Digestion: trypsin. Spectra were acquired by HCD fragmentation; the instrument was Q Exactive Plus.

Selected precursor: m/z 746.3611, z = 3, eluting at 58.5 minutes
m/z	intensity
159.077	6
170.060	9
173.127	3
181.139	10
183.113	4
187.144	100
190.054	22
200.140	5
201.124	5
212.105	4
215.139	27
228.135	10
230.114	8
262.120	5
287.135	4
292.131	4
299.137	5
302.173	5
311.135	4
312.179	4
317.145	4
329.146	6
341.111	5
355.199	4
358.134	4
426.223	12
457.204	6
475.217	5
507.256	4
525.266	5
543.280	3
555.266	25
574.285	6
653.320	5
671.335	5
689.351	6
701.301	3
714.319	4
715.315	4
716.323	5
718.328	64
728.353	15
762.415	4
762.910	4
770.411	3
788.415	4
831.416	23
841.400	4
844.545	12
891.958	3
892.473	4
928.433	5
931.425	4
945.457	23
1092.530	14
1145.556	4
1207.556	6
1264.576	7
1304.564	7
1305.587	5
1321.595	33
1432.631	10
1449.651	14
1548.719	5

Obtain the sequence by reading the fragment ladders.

With a charge of 3+, the precursor at m/z 746.3611 amounts to 2236.061 Da as a neutral molecule.

The y series goes from the C-terminus, and its starting value is water plus a proton (19.018):
y1 181.139: +162.121 = R(+6.02)
y2 312.179: +131.040 = M
y3 426.223: +114.044 = N
y4 555.266: +129.043 = E
y5 718.328: +163.062 = Y
y6 831.416: +113.088 = L/I
y7 945.457: +114.041 = N
y8 1092.530: +147.073 = F
y9 1207.556: +115.026 = D
y10 1264.576: +57.020 = G
y11 1321.595: +57.019 = G
y12 1449.651: +128.056 = Q
y13 1548.719: +99.068 = V
Subtracting the last y ion from MH+: 688.35 = a gap that this step does not resolve

Reading the b ions from the N-terminus, with a proton (1.007) as the start:
b2 215.139: +214.132 = a gap that fits L/I + T (order open)
b3 302.173: +87.034 = S
b 689.351: +387.178 = a gap that this step does not resolve
b 788.415: +99.064 = V
b 1145.556: +357.141 = a gap that this step does not resolve

What the steps support is <214.132>S<387.178>VQGGDFNLYENMR[Label:13C(6)]; they leave the rest open. Any L could be I.

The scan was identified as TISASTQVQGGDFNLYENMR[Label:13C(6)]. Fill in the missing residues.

214.132: TI, 214.132 by calculation
387.178: ASTQ, 387.175 by calculation
Peptide mass: 2236.053 Da (calculated).

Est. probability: 99%
Assigned peaks: a2 187.14, y5 718.33, y11 1321.60, b2 215.14, y4 555.27, y6 831.42, y7 945.46, y8 1092.53, y12 1449.65, y3 426.22, y1 181.14, internal QV 228.14, y12-NH3 1432.63, internal TQ 230.11, y11-NH3 1304.56, y10 1264.58, b7 689.35, internal SA 159.08, y9 1207.56, b3 302.17, y12-H2O++ 716.32, internal FN 262.12, internal IS 201.12, y7-NH3 928.43, y13 1548.72, b7-H2O 671.34, internal STQ-H2O 299.14, internal QV-CO 200.14, y2 312.18, b8 788.42, b4-H2O 355.20, internal IS-H2O 183.11, internal QGGD 358.13, internal STQ 317.15, b12 1145.56, internal TQ-H2O 212.11, b8-H2O 770.41, internal IS-CO 173.13, y5-NH3 701.30, b6-H2O 543.28